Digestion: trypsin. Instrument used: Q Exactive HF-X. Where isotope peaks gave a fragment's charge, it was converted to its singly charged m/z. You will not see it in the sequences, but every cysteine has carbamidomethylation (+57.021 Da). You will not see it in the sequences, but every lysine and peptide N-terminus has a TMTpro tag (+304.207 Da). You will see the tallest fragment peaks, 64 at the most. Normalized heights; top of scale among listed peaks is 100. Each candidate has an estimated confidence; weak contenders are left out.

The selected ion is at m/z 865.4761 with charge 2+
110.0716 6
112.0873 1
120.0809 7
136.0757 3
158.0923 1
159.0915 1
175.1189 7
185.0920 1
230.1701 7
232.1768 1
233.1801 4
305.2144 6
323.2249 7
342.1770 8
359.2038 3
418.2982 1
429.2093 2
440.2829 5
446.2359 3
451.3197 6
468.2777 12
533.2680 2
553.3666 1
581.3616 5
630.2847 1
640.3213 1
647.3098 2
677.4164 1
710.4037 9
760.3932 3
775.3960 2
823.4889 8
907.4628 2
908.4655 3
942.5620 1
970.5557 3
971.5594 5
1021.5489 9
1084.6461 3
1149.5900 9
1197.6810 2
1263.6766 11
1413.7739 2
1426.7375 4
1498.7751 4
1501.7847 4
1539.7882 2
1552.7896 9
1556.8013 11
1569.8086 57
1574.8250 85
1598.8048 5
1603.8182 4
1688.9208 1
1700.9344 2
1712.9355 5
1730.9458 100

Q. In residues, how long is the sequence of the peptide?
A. 12 residues in total.

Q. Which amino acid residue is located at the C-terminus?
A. R, that is, arginine.

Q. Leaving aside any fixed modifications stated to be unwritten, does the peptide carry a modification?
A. Modifications to report: none.

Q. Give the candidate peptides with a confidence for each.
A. YIELFLNSSPSR
P(correct): 99%

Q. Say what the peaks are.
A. 112.0873 (immonium R-17), 120.0809 (immonium F), 136.0757 (immonium Y), 158.0923 (y1-17), 175.1189 (y1), 305.2144 (cleaved tag), 342.1770 (y3-17), 359.2038 (y3), 429.2093 (y4-17), 440.2829 (a1), 446.2359 (y4), 468.2777 (b1), 533.2680 (y5), 553.3666 (a2), 581.3616 (b2), 630.2847 (y6-17), 647.3098 (y6), 710.4037 (b3), 760.3932 (y7), 823.4889 (b4), 907.4628 (y8), 942.5620 (a5), 970.5557 (b5), 1149.5900 (y10), 1197.6810 (b7)

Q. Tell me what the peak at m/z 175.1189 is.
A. m/z 175.1189 = y1; the last residue (R), charge 1+.

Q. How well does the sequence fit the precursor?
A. The calculated value is m/z 865.4758, and the resulting error is +0.3 ppm.

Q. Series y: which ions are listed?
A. y1, y3, y4, y5, y6, y7, y8 and y10.

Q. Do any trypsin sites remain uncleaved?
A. It has none.